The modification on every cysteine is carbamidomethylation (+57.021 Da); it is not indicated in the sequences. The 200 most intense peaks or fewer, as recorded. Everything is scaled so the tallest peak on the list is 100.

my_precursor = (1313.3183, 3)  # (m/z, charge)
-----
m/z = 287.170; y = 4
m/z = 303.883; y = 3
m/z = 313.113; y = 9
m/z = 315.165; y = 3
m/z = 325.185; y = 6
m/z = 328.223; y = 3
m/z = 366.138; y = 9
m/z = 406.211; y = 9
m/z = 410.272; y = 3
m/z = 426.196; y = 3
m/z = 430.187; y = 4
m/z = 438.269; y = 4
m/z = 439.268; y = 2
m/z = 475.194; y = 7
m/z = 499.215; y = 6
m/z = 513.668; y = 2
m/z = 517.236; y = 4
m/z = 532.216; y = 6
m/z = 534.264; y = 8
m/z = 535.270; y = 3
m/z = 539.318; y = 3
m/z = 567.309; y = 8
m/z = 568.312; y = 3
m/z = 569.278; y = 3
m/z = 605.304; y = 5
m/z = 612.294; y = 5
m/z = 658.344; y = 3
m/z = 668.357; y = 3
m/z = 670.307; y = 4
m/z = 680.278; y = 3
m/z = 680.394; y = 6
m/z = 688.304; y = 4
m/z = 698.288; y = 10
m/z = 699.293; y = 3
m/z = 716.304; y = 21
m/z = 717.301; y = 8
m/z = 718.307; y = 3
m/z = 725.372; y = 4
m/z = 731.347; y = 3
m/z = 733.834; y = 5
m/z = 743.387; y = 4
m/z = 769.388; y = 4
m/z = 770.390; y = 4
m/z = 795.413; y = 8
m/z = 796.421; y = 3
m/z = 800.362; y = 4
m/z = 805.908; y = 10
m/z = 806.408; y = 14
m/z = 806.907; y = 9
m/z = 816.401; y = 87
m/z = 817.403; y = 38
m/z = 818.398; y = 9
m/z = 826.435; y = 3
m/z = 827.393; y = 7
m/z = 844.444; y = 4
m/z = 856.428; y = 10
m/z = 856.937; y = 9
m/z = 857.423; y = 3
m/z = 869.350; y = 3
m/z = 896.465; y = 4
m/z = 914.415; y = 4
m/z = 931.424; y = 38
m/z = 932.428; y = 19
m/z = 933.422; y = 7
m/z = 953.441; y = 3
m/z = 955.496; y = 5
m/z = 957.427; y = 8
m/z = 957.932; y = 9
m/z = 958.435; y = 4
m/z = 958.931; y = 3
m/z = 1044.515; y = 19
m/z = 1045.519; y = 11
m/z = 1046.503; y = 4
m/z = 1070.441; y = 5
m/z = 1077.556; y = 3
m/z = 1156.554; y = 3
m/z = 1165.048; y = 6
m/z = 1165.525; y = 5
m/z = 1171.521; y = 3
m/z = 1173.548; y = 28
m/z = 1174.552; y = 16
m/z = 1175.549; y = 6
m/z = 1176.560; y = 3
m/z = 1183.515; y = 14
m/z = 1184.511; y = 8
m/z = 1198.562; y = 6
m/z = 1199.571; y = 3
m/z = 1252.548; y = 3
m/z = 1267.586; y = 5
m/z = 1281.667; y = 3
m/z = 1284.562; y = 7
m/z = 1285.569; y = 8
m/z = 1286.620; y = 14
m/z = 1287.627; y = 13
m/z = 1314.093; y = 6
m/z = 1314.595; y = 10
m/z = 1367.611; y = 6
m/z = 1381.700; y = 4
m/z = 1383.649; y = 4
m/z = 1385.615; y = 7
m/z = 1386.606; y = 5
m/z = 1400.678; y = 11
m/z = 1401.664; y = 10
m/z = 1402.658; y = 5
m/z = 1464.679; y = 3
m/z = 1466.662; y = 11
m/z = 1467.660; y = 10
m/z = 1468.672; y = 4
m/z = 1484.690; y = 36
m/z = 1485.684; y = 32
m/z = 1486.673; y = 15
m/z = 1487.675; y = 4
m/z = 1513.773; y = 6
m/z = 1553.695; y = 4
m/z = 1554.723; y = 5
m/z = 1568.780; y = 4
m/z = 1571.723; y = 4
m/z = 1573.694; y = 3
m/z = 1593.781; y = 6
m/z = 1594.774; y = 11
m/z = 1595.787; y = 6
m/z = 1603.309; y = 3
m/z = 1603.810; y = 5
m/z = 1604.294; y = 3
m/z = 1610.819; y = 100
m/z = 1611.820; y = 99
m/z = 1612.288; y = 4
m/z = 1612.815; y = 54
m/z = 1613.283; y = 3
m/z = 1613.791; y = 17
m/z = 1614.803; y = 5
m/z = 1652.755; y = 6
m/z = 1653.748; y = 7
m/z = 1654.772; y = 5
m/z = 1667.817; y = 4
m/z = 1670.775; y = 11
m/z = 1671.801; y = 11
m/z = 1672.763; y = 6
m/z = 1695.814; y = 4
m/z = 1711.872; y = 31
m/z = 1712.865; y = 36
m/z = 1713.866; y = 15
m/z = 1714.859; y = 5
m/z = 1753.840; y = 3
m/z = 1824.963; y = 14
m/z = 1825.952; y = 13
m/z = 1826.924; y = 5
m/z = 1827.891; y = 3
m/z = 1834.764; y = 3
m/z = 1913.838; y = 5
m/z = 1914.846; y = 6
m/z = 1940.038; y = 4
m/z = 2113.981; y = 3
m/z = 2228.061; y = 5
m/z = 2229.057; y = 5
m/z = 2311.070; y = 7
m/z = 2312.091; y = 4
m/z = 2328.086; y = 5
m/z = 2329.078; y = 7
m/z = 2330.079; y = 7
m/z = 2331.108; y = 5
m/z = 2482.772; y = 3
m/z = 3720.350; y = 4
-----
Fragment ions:
y3 406.21
y4 534.26
y5 605.30
y7 816.40
y8 931.42
y9 1044.52
y10 1173.55
y11 1286.62
y12 1400.68
y13 1513.77
y14 1610.82
y14^2+ 805.91
y15 1711.87
y15^2+ 856.43
y16 1824.96
y19^2+ 1077.56
b4 315.17
b5 475.19
b6 532.22
b8 716.30
b11 1070.44
b12 1183.52
b13 1284.56
b14 1385.62
b15 1484.69
b16 1571.72
b17 1670.78
b19 1913.84
b21 2113.98
b23 2328.09
y4-NH3 517.24
y8-NH3 914.42
y12-NH3 1383.65
y14-NH3 1593.78
y29-NH3^2+ 1603.31
b8-H2O 698.29
b12-H2O 1165.53
b14-H2O 1367.61
b15-H2O 1466.66
b16-H2O 1553.70
b17-H2O 1652.76
b23-NH3 2311.07
a4 287.17
a8 688.30
int(PLN) 325.19
int(LLT) 328.22
int(PLNL) 438.27
int(PLNLE) 567.31
int(PLNLEI) 680.39
y4 isotope 535.27
int(PLNLE) isotope 568.31
b8-H2O isotope 699.29
b8 isotope 717.30
b8 2nd isotope 718.31
y14^2+ isotope 806.41
y14^2+ 2nd isotope 806.91
y7 isotope 817.40
y15^2+ isotope 856.94
y8 isotope 932.43
y9 isotope 1045.52
y10 isotope 1174.55
y10 2nd isotope 1175.55
y10 3rd isotope 1176.56
b12 isotope 1184.51
b13 isotope 1285.57
y11 isotope 1287.63
b15-H2O isotope 1467.66
b15-H2O 2nd isotope 1468.67
b15 isotope 1485.68
y14-NH3 isotope 1594.77
y14-NH3 2nd isotope 1595.79
y29-NH3^2+ isotope 1603.81
y14 isotope 1611.82
y14 2nd isotope 1612.82
b17-H2O isotope 1653.75
y15 isotope 1712.87
y15 2nd isotope 1713.87
y15 3rd isotope 1714.86
y16 isotope 1825.95
b19 isotope 1914.85
b23-NH3 isotope 2312.09
b23 isotope 2329.08
b23 2nd isotope 2330.08
Call: SGGICGPSPPCITTVSVNESLLTPLNLEIDPNAQCVK (high)
Mods: only the fixed ones
Chemical formula: C167H277N45O58S3
Theoretical neutral mass: 3936.9271 Da
Measured neutral mass: 3936.933 Da
Residues the ladder does not order: S1-I4, P7-S8, P9-C11, S20-L21, P31-N32, C35-K37

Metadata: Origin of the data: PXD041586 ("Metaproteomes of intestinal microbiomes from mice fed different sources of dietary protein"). Sample details: strain: C57BL/6J; material: feces; treatment: 20% casein protein diet. Digested with trypsin. Mass spectrometer: Q Exactive HF. Fragmentation method: HCD.